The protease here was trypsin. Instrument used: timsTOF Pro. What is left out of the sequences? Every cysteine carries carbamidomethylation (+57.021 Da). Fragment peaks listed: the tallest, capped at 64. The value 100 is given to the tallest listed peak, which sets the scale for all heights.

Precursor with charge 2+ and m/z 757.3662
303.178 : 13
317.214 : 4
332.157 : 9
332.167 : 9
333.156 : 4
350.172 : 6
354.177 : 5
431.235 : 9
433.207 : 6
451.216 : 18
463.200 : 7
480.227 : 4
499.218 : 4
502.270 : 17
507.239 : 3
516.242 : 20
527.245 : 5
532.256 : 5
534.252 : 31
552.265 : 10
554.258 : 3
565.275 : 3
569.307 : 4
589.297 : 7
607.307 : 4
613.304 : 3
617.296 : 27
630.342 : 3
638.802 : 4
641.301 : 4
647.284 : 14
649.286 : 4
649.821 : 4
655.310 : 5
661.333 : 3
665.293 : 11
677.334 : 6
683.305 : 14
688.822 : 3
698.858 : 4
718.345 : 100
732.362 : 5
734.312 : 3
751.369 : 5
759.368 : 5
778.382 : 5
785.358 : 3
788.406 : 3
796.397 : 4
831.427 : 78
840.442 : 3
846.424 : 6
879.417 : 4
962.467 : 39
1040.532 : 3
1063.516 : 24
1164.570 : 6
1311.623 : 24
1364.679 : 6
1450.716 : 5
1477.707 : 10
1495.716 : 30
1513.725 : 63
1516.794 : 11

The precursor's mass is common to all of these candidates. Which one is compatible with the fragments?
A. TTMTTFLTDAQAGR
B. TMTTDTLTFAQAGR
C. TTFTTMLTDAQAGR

C; TTFTTMLTDAQAGR. b and y ions matched: 9 for A, 3 for B and 16 for C.

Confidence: 99%
Assignments: 303.178 [y3] | 431.235 [y4] | 502.270 [y5] | 617.296 [y6] | 718.345 [y7] | 831.427 [y8] | 962.467 [y9] | 1063.516 [y10] | 532.256 [y10 2+] | 1164.570 [y11] | 1311.623 [y12] | 350.172 [b3] | 451.216 [b4] | 552.265 [b5] | 683.305 [b6] | 796.397 [b7] | 332.157 [b3-H2O] | 433.207 [b4-H2O] | 534.252 [b5-H2O] | 665.293 [b6-H2O] | 778.382 [b7-H2O] | 879.417 [b8-H2O] | 655.310 [a6] | 1513.725 [precursor]